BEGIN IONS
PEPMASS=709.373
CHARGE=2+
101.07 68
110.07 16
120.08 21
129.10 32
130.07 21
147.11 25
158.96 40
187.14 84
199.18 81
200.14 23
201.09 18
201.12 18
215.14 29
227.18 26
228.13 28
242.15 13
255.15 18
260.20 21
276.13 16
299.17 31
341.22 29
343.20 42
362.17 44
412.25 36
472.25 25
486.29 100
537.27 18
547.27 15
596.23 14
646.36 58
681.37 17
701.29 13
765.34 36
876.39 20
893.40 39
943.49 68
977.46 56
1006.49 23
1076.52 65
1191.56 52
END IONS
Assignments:
147.11  y1 +K
547.27  y5
765.34  y7 +SM
893.40  y8 +Q
1006.49  y9 +L
1191.56  y11 +NA
227.18  b2 +LI
341.22  b3 +N
412.25  b4 +A
129.10  y1-H2O
876.39  y8-NH3
199.18  a2
299.17  int(INA)
101.07  imm. Q
Peptide candidates:
1) LINALQSMAEAEK [99%]
Elemental formula: C60H104N16O21S | Calculated mass: 1416.7283 Da | Protein's organism: Candidatus Nitrosocaldus | Neutral mass: 1416.731 Da

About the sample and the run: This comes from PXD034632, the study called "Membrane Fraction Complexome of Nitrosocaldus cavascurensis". The sample comes from Candidatus Nitrosocaldus cavascurensis. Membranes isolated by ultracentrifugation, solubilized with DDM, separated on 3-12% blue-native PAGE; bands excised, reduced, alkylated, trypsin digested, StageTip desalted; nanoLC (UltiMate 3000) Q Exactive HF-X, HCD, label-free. Conditions of this sample: material: cell membrane fraction; medium: freshwater medium with 1 mM ammonium chloride and 1 mM pyruvate; setting: bioreactor batch culture at 68 °C, pH 7.0; extract: n-dodecyl-beta-D-maltoside solubilized membrane proteins, blue-native PAGE gel bands. Digestion of the proteins employed trypsin. Fragment peaks have been charge-reduced to 1+ wherever their charge could be determined.